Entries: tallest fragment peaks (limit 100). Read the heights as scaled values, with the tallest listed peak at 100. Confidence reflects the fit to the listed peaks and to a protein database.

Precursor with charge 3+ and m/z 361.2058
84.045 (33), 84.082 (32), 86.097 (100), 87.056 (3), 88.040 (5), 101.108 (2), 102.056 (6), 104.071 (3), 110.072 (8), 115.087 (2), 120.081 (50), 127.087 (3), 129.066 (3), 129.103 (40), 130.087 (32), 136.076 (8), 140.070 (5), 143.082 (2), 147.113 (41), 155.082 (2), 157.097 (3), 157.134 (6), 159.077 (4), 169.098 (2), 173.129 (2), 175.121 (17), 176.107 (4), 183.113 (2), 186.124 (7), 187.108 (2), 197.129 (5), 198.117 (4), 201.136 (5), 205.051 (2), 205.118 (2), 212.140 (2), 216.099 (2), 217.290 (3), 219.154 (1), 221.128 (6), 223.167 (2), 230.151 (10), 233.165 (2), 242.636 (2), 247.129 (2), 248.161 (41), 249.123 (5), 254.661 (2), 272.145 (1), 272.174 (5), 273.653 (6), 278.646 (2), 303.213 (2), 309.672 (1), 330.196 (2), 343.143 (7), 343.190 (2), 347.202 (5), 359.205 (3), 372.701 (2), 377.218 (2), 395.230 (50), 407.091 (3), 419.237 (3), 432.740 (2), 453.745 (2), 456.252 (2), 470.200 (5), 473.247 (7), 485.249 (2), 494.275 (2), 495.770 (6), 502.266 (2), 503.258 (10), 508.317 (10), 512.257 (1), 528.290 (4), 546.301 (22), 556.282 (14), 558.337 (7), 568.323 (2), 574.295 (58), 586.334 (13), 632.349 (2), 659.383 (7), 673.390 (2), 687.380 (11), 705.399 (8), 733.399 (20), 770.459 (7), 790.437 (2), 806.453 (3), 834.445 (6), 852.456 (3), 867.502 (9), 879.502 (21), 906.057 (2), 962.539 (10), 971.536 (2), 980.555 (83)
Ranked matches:
- TTRSGAIFTK, probability 99%
PTMs: none
Precursor error: +2.6 ppm
Intensity explained: 70%
Cleavages seen: 8 of 9
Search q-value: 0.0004
Protein: DNA mismatch repair protein Msh6 (MSH6, P52701)
Location: 719-728
Species: Homo sapiens
Observed mass: 1080.596 Da
Ions assigned: {"y1": 147.113, "y2": 248.161, "y3": 395.230, "y3(2+)": 198.117, "y4": 508.317, "y4(2+)": 254.661, "y8": 879.502, "y9": 980.555, "b3": 359.205, "b5": 503.258, "b6": 574.295, "b7": 687.380, "b8": 834.445, "y1-H2O": 129.103, "y1-NH3": 130.087, "y2-H2O": 230.151, "y3-H2O": 377.218, "y7-H2O": 705.399, "y9-H2O": 962.539, "b5-H2O": 485.249, "b6-H2O": 556.282, "b6-H2O(2+)": 278.646, "a6": 546.301, "a7": 659.383, "a8": 806.453, "internal-GA": 129.066, "internal-SGA": 216.099, "internal-FT-CO": 221.128, "internal-FT": 249.123, "immonium K-NH3": 84.082, "immonium L/I": 86.097, "immonium K": 101.108, "immonium F": 120.081}

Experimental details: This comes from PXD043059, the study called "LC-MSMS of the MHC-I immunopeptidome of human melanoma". The sample was taken from Homo sapiens. Conditions of this sample: extract: MHC class I immunoprecipitated peptides. Prep note: protease digestion skipped. Analysis was carried out on orbitrap.